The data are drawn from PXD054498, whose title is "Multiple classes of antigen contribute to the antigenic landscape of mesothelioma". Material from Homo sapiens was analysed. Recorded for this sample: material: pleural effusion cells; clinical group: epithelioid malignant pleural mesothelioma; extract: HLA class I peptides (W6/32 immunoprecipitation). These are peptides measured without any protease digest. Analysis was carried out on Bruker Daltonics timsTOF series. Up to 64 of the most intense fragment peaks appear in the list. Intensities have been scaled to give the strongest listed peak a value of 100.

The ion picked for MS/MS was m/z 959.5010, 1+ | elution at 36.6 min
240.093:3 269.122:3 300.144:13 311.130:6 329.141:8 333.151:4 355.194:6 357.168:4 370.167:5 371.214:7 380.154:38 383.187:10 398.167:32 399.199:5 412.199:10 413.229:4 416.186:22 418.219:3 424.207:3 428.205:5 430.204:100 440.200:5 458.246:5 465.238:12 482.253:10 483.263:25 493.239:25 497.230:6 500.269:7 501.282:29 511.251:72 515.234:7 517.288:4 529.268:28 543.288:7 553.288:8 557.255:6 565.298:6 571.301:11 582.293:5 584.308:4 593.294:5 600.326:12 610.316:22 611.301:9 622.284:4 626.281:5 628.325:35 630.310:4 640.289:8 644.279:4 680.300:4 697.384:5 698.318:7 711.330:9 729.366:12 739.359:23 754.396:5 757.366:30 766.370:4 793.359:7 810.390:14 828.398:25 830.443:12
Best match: EQASIVEAL
Confidence: high, 99%
Chemical formula: C41H70N10O16; Calculated monoisotopic mass: 958.4971 Da; Share of listed intensity explained: 43%; Backbone bonds with an ion: 7 of 8; Protein match: Mesoderm-specific transcript homolog protein (MEST, Q5EB52); Stretches of unproven order: Q2-A3
Peak identities: 329.141: b(3) | 398.167: b(4)-H2O | 413.229: y(4)-H2O | 416.186: b(4) | 511.251: b(5)-H2O | 529.268: b(5) | 600.326: a(6) | 610.316: b(6)-H2O | 611.301: b(6)-NH3 | 628.325: b(6) | 729.366: a(7) | 739.359: b(7)-H2O | 757.366: b(7) | 810.390: b(8)-H2O | 828.398: b(8) | 830.443: y(8)